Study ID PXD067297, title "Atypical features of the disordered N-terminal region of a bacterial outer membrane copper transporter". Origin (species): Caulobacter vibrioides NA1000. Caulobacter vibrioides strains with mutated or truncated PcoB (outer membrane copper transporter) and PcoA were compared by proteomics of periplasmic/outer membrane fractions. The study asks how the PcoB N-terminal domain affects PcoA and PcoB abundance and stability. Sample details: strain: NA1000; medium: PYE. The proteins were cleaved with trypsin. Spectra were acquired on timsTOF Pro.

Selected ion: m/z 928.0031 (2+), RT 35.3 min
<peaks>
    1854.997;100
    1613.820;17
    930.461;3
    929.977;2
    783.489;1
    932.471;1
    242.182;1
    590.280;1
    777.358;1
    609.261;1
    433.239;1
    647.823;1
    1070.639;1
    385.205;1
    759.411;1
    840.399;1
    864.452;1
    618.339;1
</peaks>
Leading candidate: KLPPMTSLSPAEAVAGSAK [about even, 60%]; anything else [about even, 40%]
Ion assignments: 242.182 is b2, 433.239 is y5, 1613.820 is y17, 1854.997 is precursor